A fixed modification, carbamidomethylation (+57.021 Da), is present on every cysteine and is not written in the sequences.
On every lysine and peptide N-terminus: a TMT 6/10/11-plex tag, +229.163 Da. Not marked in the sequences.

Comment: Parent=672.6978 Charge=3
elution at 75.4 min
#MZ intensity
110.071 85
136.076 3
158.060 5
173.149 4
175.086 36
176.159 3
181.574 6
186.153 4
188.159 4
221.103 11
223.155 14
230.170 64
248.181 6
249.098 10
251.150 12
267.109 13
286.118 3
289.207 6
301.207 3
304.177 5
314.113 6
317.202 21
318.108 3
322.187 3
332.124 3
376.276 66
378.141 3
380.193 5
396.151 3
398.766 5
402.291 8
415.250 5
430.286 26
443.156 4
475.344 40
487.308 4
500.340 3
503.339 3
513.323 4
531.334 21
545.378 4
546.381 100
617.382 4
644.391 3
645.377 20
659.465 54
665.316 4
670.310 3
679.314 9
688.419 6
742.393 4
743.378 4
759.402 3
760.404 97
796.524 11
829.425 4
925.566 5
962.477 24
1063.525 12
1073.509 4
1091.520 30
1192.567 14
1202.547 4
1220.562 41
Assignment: SLTNDW[+15.9949]EEHLAVK [90%]
Mods: oxidation on W6
Cleavages seen: 12 of 12
Protein: Heat shock protein HSP 90-alpha (Hsp90aa1, P07901)
Observed mass: 2015.072 Da
Fragment assignments: 546.381 [y3] | 760.404 [b5] | 110.071 [Imm-H] | 376.276 [y1] | 230.170 [tag ion] | 659.465 [y4] | 1220.562 [b8] | 475.344 [y2] | 1091.520 [b7] | 430.286 [b2] | 962.477 [b6] | 531.334 [b3] | 317.202 [b1] | 645.377 [b4] | 223.155 [internal HL-CO] | 1192.567 [a8] | 267.109 [internal EH] | 251.150 [internal HL] | 1063.525 [a7] | 796.524 [y5] | 249.098 [internal EH-H2O] | 679.314 [b9 2+] | 402.291 [a2] | 314.113 [internal W[+15.9949]E-H2O] | 289.207 [a1] | 925.566 [y6] | 398.766 [y5 2+] | 380.193 [internal EHL] | 617.382 [a4] | 742.393 [b5-H2O] | 513.323 [b3-H2O] | 1202.547 [b8-H2O] | 743.378 [y10 2+] | 1073.509 [b7-H2O] | 378.141 [internal EEH-H2O] | 332.124 [internal W[+15.9949]E] | 396.151 [internal EEH] | 503.339 [a3] | 318.108 [internal DW[+15.9949]] | 670.310 [b9-H2O 2+] | 322.187 [internal HLA]

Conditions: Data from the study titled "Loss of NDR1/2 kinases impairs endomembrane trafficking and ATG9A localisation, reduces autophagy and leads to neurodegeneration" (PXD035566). Material from Mus musculus was analysed. Recorded for this sample: strain: C57BL/6J background; material: hippocampus; time: postnatal day 20; extract: total proteome (phospho-enrichment flow-through), high-pH reversed-phase fraction; tmt mix: 5 control and 5 Ndr1/2 double knockout hippocampi; fraction: high-pH fraction 4. Protein digestion was performed with trypsin. Recorded with HCD fragmentation (instrument: Orbitrap Eclipse).